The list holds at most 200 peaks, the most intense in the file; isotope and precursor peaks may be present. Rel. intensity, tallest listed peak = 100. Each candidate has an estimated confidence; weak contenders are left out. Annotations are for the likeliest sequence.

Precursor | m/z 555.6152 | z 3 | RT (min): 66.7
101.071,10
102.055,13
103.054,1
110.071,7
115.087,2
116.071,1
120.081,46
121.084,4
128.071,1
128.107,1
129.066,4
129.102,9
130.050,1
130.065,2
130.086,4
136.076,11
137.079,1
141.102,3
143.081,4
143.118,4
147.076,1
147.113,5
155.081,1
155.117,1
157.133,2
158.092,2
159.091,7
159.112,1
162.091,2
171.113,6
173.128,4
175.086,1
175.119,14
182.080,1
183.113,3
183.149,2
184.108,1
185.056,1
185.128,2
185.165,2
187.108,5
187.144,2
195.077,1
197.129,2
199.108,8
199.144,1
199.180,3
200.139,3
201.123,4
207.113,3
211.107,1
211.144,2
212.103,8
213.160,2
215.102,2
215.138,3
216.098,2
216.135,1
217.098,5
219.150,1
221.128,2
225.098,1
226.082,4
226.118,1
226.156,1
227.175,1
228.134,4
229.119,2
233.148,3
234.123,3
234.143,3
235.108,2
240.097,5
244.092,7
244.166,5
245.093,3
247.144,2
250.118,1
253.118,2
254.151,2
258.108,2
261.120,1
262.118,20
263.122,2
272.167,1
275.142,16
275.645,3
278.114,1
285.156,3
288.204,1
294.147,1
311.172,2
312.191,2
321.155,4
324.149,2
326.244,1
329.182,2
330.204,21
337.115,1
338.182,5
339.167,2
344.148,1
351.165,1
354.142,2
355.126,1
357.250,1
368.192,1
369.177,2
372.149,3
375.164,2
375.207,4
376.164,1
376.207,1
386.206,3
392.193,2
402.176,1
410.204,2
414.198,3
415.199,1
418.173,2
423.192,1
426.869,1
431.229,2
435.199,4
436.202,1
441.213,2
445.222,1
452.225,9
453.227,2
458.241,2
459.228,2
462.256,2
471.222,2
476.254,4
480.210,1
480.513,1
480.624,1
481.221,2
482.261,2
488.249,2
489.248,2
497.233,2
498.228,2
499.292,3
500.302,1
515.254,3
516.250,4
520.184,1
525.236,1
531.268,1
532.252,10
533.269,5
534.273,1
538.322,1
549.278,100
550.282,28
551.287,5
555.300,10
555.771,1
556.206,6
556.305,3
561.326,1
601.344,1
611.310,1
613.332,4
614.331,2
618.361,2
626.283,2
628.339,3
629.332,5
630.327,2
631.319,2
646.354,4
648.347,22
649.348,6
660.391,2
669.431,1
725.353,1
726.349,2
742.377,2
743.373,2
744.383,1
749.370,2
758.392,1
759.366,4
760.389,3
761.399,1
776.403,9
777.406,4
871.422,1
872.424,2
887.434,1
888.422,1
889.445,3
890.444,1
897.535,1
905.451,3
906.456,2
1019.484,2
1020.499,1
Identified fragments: {"175.119": "y1", "338.182": "y2", "452.225": "y3", "549.278": "y4", "275.142": "y4^2+", "648.347": "y5", "776.403": "y6", "905.451": "y7", "1019.484": "y8", "262.118": "b2", "375.207": "b3", "476.254": "b4", "533.269": "b5", "646.354": "b6", "889.445": "b8", "158.092": "y1-NH3", "321.155": "y2-NH3", "435.199": "y3-NH3", "531.268": "y4-H2O", "532.252": "y4-NH3", "631.319": "y5-NH3", "887.434": "y7-H2O", "888.422": "y7-NH3", "245.093": "b2-NH3", "458.241": "b4-H2O", "459.228": "b4-NH3", "515.254": "b5-H2O", "516.250": "b5-NH3", "628.339": "b6-H2O", "629.332": "b6-NH3", "743.373": "b7-NH3", "871.422": "b8-H2O", "872.424": "b8-NH3", "234.123": "a2", "618.361": "a6", "143.118": "GL-CO internal", "171.113": "GL internal", "184.108": "PN-CO internal", "187.144": "LT-CO internal", "197.129": "VP internal", "200.139": "NL-CO internal", "212.103": "PN internal", "215.138": "LT internal", "216.098": "NE-CO internal", "226.082": "NE-H2O internal", "228.134": "NL internal", "240.097": "EQ-H2O internal", "244.092": "NE internal", "250.118": "NY-CO internal", "258.108": "EQ internal", "278.114": "NY internal", "285.156": "GLN internal", "311.172": "VPN internal", "329.182": "NLT internal", "354.142": "NEQ-H2O internal", "372.149": "NEQ internal", "375.164": "PNY internal", "386.206": "NLTG internal", "414.198": "GLNE internal", "471.222": "NEQV internal", "101.071": "imm(Q)", "102.055": "imm(E)", "120.081": "imm(F)", "136.076": "imm(Y)", "121.084": "imm(F) 13C", "137.079": "imm(Y) 13C", "263.122": "b2 13C", "275.645": "y4^2+ 13C", "376.164": "PNY internal 13C", "376.207": "b3 13C", "415.199": "GLNE internal 13C", "436.202": "y3-NH3 13C", "453.227": "y3 13C", "534.273": "b5 13C", "550.282": "y4 13C", "551.287": "y4 13C2", "649.348": "y5 13C", "744.383": "b7-NH3 13C", "777.406": "y6 13C", "890.444": "b8 13C", "906.456": "y7 13C"}
Best hit: FNLTGLNEQVPNYR
Conf.: strong
Chemical formula: C74H113N21O23
Calculated monoisotopic mass: 1663.8318 Da
Precursor error: -4.8 ppm
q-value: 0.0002
Neutral mass: 1663.824 Da

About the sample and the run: Organism: Drosophila melanogaster. The enzyme used for digestion was trypsin. Mass spectrometer: Q Exactive. Fragmentation method: HCD.